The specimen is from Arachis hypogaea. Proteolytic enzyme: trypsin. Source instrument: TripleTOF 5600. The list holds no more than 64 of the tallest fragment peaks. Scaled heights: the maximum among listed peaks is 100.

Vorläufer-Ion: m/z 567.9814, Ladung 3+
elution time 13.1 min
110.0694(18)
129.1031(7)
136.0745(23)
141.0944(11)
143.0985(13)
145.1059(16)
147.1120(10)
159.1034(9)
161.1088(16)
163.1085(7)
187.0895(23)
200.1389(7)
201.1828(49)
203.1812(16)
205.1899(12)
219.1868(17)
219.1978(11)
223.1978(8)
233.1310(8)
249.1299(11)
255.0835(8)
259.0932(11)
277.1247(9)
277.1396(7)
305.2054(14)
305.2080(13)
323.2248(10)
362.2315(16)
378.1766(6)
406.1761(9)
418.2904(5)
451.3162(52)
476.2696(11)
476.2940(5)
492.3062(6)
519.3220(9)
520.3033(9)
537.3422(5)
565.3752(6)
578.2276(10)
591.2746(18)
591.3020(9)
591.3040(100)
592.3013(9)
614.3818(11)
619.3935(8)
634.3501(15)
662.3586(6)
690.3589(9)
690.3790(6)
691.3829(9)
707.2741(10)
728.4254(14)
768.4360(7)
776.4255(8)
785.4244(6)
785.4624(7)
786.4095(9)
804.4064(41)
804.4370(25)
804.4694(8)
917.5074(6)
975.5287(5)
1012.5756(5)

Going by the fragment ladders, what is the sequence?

The uncharged mass of the precursor at m/z 567.9814 (3+) is 1700.922 Da.

Stepping through the y ions from the C-terminus, beginning from water plus a proton (19.018):
y1 451.3162: +432.2984 = K(+304.21)
y2 614.3818: +163.0656 = Y
y3 728.4254: +114.0436 = N
y 1012.5756: +284.1502 = tentatively Q + R, order unknown
Final y -> MH+: 689.35 = a gap of unknown composition

From a start of one proton (1.007), the b ions read from the N-terminal end:
b1 362.2315: +361.2242 = G with the terminal +304.21
b2 476.2696: +114.0381 = N
b3 591.3040: +115.0344 = D
b4 690.3790: +99.0750 = V
b5 804.4064: +114.0274 = N
b6 917.5074: +113.1010 = L/I

The complement of y 728.4254 lies 57.00 from b 917.5074: G

The peptide assignment is [iTRAQ8plex]-GNDVNLGNYK[iTRAQ8plex], for which the calculated mass is 1700.931 Da. These steps cannot tell L from I.

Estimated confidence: confident, 99%
Peak annotations: 136.0745 [imm Y], 362.2315 [b1], 451.3162 [y1], 476.2696 [b2], 591.3040 [b3], 614.3818 [y2], 662.3586 [y9-NH3²⁺], 690.3790 [b4], 728.4254 [y3], 776.4255 [a5], 786.4095 [b5-H2O], 804.4064 [b5], 917.5074 [b6], 1012.5756 [y6]